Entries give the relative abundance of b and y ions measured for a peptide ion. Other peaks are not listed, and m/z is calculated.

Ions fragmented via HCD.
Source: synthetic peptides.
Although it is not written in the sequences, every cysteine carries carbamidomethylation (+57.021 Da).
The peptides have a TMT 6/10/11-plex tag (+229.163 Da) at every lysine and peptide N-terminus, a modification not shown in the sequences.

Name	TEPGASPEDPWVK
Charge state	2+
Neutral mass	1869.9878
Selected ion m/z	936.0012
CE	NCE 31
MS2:
[331.218, 120] b1;
[376.276, 340] y1;
[460.260, 510] b2;
[475.344, 140] y2;
[550.303, 10] y7 2+;
[557.313, 20] b3;
[614.335, 40] b4;
[661.423, 30] y3;
[685.372, 120] b5;
[706.375, 40] y11 2+;
[758.476, 1000] y4;
[772.404, 160] b6;
[873.503, 40] y5;
[998.499, 40] b8;
[1099.599, 80] y7;
[1113.526, 420] b9;
[1186.631, 30] y8;
[1396.658, 20] b11;
[1411.742, 80] y11;
[1495.727, 20] b12

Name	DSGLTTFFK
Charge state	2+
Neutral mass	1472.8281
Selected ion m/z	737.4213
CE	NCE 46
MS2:
[345.197, 910] b1;
[376.276, 490] y1;
[432.229, 460] b2;
[489.251, 1000] b3;
[523.344, 340] y2;
[602.335, 590] b4;
[670.413, 150] y3;
[703.382, 340] b5;
[771.460, 90] y4;
[804.430, 160] b6;
[872.508, 50] y5;
[951.498, 40] b7;
[1098.567, 10] b8;
[1129.646, 10] y8

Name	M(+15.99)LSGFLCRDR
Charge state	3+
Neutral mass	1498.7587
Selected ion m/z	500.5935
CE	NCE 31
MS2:
[175.119, 1000] y1;
[223.627, 30] y3 2+;
[290.146, 80] y2;
[303.642, 40] y4 2+;
[360.185, 70] y5 2+;
[377.206, 110] b1;
[433.719, 30] y6 2+;
[462.229, 260] y7 2+;
[505.745, 120] y8 2+;
[562.287, 290] y9 2+;
[577.322, 60] b3;
[606.278, 50] y4;
[634.343, 320] b4;
[663.331, 510] b9 2+;
[781.412, 250] b5;
[894.496, 30] b6

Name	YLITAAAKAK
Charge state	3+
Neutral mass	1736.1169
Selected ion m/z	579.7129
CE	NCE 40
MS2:
[376.276, 850] y1;
[393.234, 990] b1;
[402.789, 110] y3 2+;
[438.308, 100] y4 2+;
[447.313, 480] y2;
[473.826, 160] y5 2+;
[506.318, 1000] b2;
[509.345, 210] y6 2+;
[559.869, 550] y7 2+;
[616.411, 360] y8 2+;
[619.402, 520] b3;
[645.913, 160] b8 2+;
[672.953, 380] y9 2+;
[681.431, 80] b9 2+;
[720.449, 350] b4;
[804.571, 130] y3;
[862.524, 270] b6;
[875.608, 240] y4;
[933.561, 150] b7;
[946.645, 240] y5;
[1017.682, 190] y6;
[1118.730, 310] y7;
[1231.814, 100] y8

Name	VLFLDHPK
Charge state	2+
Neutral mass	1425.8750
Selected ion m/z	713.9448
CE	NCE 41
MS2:
[329.239, 530] b1;
[376.276, 340] y1;
[442.323, 390] b2;
[473.328, 1000] y2;
[589.391, 240] b3;
[610.387, 140] y3;
[702.475, 70] b4;
[725.414, 50] y4;
[817.502, 480] b5;
[838.498, 30] y5;
[954.561, 40] b6;
[1098.651, 30] y7

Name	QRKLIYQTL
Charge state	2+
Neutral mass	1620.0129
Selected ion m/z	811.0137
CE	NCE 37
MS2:
[132.102, 70] y1;
[233.150, 130] y2;
[358.229, 80] b1;
[361.208, 30] y3;
[492.840, 400] b4 2+;
[514.330, 140] b2;
[549.382, 680] b5 2+;
[630.913, 630] b6 2+;
[632.403, 30] y8 2+;
[694.943, 1000] b7 2+;
[745.466, 290] b8 2+;
[984.672, 40] b4;
[1097.756, 70] b5;
[1107.698, 70] y7;
[1260.819, 80] b6;
[1263.799, 50] y8;
[1388.878, 30] b7

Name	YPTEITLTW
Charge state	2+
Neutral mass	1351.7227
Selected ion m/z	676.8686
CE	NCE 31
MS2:
[205.097, 330] y1;
[306.145, 500] y2;
[393.234, 270] b1;
[591.334, 130] b3;
[720.377, 970] b4;
[833.461, 670] b5;
[934.508, 1000] b6;
[1047.592, 410] b7;
[1148.640, 160] b8

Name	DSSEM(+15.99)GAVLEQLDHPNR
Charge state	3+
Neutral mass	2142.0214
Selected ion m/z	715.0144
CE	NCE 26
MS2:
[175.119, 170] y1;
[262.140, 120] y4 2+;
[289.162, 50] y2;
[319.654, 20] y5 2+;
[345.197, 50] b1;
[376.196, 20] y6 2+;
[386.215, 590] y3;
[432.229, 70] b2;
[440.225, 40] y7 2+;
[504.746, 40] y8 2+;
[519.261, 130] b3;
[523.274, 1000] y4;
[561.289, 60] y9 2+;
[610.823, 40] y10 2+;
[638.300, 230] y5;
[648.304, 390] b4;
[751.385, 200] y6;
[795.339, 70] b5;
[852.361, 340] b6;
[879.443, 340] y7;
[923.398, 570] b7;
[1008.486, 480] y8;
[1022.466, 330] b8;
[1121.570, 440] y9;
[1135.550, 70] b9;
[1220.638, 150] y10;
[1264.593, 50] b10;
[1348.697, 30] y12

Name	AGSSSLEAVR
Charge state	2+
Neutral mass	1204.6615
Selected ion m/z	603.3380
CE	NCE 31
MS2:
[175.119, 1000] y1;
[274.187, 50] y2;
[301.207, 300] b1;
[345.224, 590] y3;
[358.229, 50] b2;
[445.261, 130] b3;
[532.293, 40] b4;
[587.351, 60] y5;
[619.325, 210] b5;
[732.409, 300] b6;
[761.415, 50] y7;
[848.447, 50] y8;
[861.452, 890] b7;
[905.469, 430] y9;
[932.489, 920] b8;
[1031.557, 600] b9